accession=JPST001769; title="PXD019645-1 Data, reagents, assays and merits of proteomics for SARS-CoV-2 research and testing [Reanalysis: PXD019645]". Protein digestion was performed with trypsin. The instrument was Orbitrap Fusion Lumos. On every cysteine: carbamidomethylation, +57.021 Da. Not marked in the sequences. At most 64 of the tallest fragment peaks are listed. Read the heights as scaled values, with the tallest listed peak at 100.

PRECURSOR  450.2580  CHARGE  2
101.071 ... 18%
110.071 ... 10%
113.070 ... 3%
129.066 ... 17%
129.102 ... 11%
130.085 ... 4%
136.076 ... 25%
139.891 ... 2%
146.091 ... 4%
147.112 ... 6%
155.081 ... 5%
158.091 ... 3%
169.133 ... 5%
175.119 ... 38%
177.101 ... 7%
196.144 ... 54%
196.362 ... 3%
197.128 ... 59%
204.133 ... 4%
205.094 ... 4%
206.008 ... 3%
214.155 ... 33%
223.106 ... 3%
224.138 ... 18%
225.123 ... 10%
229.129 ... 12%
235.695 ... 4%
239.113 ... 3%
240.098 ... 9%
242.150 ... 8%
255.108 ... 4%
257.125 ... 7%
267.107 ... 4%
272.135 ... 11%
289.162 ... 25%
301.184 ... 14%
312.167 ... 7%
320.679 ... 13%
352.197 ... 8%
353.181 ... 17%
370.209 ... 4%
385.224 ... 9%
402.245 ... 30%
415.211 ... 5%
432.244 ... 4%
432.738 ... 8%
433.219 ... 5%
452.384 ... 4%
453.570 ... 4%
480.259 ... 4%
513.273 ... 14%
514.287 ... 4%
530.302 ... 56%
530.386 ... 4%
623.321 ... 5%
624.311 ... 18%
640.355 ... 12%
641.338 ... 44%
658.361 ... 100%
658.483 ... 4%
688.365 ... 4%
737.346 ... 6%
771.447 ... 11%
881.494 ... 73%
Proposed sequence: QIQQLNR
Assignment confidence: almost certain, 99%
Runners-up: -
Modified residues: none
Formula: C37H66N14O12
Bond coverage: 6 of 6
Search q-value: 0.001
Observed mass: 898.501 Da
Identified fragments:
- 658.36: y(5)
- 530.30: y(4)
- 641.34: y(5)-NH3
- 175.12: y(1)
- 214.16: a(2)
- 402.25: y(3)
- 289.16: y(2)
- 224.14: b(2)-H2O
- 101.07: a(1)
- 353.18: b(3)-NH3
- 513.27: y(4)-NH3
- 229.13: internal-QQ-CO
- 272.14: y(2)-NH3
- 771.45: y(6)
- 225.12: b(2)-NH3
- 385.22: y(3)-NH3
- 352.20: b(3)-H2O
- 242.15: b(2)
- 257.13: internal-QQ
- 480.26: b(4)-H2O
- 370.21: b(3)
- 158.09: y(1)-NH3